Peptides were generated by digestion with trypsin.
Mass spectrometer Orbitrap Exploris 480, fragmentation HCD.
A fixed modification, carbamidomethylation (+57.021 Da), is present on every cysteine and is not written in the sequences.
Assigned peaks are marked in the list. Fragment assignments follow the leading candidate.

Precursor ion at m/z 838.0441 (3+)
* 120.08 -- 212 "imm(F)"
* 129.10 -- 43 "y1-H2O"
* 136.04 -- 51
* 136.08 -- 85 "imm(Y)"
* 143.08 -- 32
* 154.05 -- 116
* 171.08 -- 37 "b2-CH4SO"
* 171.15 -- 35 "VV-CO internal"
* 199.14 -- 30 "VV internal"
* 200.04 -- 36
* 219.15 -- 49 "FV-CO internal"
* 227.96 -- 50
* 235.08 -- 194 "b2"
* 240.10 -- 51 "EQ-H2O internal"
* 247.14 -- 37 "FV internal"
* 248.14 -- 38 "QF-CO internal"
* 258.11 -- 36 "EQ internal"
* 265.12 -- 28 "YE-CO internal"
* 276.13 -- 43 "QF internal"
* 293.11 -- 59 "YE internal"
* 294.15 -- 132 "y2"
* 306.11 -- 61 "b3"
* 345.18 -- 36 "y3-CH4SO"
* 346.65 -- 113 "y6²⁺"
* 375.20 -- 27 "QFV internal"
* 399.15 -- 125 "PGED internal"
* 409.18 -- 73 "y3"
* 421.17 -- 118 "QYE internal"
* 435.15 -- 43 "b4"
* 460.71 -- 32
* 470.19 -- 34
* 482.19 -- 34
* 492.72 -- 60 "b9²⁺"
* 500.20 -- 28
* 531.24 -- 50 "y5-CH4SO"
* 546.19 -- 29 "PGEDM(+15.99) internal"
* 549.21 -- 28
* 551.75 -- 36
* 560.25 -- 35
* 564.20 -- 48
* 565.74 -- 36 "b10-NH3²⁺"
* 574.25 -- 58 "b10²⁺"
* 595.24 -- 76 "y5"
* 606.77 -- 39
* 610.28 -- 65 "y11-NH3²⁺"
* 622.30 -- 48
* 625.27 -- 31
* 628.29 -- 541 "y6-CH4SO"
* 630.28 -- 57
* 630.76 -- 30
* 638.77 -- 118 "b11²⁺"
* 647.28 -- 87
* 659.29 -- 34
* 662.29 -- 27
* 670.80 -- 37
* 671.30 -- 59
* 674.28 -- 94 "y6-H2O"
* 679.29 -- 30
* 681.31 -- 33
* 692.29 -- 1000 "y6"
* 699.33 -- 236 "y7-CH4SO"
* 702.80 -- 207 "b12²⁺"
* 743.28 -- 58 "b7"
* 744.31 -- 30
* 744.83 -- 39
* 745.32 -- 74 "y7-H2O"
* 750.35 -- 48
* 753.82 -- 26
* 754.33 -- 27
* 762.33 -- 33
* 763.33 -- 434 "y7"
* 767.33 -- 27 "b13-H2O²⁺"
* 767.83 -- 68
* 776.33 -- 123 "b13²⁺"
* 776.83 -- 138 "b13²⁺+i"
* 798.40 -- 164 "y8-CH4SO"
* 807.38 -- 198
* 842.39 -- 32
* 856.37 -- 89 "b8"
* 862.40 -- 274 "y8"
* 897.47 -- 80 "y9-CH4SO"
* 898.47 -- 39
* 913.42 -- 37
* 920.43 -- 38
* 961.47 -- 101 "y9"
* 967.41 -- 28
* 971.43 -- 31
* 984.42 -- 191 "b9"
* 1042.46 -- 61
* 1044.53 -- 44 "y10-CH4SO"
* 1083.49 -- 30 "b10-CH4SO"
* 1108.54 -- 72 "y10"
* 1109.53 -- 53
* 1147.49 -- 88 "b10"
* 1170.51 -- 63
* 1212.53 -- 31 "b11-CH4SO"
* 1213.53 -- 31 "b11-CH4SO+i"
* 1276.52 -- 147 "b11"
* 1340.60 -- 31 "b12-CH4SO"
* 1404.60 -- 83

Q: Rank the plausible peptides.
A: SM(+15.99)AENGHLQYEQFVVAPGEDM(+15.99)K
Confidence: very strong
Alternative assignments: none close